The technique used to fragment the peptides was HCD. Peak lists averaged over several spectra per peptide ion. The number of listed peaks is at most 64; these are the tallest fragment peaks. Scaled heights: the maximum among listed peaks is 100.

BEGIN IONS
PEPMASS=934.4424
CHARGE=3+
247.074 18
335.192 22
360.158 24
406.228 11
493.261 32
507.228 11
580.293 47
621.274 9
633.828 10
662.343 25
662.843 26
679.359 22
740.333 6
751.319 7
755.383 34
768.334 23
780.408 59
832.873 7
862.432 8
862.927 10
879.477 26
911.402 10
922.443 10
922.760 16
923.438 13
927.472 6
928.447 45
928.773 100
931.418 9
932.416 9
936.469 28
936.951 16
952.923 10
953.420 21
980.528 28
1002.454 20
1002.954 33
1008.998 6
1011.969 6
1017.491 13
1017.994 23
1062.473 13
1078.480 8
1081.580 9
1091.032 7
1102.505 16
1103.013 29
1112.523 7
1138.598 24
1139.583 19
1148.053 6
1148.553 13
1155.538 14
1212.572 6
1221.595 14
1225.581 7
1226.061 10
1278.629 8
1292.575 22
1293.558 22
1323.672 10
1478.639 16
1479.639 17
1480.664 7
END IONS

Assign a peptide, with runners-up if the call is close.
DMIFNFYFDVWGQGTTVTVSSASTK
Posterior probability: 0.99

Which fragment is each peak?
335.192: y3, 406.228: y4, 493.261: y5, 580.293: y6, 679.359: y7, 780.408: y8, 879.477: y9, 980.528: y10, 1081.580: y11, 1138.598: y12, 633.828: y13^2, 1323.672: y14, 662.343: y14^2, 755.383: y15^2, 862.432: y17^2, 1017.491: y19^2, 1091.032: y20^2, 1148.053: y21^2, 1221.595: y22^2, 247.074: b2, 360.158: b3, 507.228: b4, 621.274: b5, 768.334: b6, 931.418: b7, 1078.480: b8, 1292.575: b10, 1478.639: b11, 1008.998: y19-NH3^2, 1212.572: y22-H2O^2, 751.319: b6-NH3, 928.447: parent-H2O^3, 928.773: parent-NH3^3, 662.843: y14^2 M+1, 862.927: y17^2 M+1, 932.416: b7 M+1, 1017.994: y19^2 M+1, 1139.583: y12 M+1, 1148.553: y21^2 M+1, 1293.558: b10 M+1, 1479.639: b11 M+1, 1480.664: b11 M+2

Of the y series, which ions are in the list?
y3, y4, y5, y6, y7, y8, y9, y10, y11, y12, y13, y14, y15, y17, y19, y20, y21 and y22.

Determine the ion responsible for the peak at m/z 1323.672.
The ion y14 gives the peak at m/z 1323.672; it corresponds to the last 14 residues (GQGTTVTVSSASTK), charge 1+.